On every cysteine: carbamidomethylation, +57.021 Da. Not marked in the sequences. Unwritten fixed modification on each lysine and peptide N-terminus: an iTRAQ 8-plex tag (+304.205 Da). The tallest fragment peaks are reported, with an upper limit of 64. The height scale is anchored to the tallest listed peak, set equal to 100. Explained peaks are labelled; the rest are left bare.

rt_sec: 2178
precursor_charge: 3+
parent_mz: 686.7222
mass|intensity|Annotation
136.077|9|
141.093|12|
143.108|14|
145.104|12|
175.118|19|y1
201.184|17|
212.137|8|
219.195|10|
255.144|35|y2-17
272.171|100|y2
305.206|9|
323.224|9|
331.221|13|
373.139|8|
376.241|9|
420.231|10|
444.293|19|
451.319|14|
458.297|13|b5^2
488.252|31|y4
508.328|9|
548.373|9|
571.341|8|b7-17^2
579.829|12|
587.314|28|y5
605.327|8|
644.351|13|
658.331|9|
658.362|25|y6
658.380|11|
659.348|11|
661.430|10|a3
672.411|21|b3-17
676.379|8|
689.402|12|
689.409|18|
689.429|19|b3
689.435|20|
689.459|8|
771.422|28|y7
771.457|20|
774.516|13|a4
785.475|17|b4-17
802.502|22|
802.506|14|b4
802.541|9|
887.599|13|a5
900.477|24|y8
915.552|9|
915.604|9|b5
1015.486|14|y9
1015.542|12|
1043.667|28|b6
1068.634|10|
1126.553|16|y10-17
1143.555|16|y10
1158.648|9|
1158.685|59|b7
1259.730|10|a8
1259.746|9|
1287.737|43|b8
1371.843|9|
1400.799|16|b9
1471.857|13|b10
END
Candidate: RVELLQDELAVSEPR (almost certain, 99%)
Modifications: only the fixed ones
Calculated monoisotopic mass: 2057.1424 Da
Mass error: +1.2 ppm
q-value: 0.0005
Order taken from the database: R1-E3, S12-E13

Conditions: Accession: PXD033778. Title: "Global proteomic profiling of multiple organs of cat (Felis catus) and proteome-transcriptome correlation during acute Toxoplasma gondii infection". The sample was taken from Felis catus. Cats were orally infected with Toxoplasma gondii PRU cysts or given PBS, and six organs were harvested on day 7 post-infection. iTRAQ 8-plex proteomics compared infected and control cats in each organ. Digestion enzyme: trypsin. These spectra were measured on TripleTOF 5600.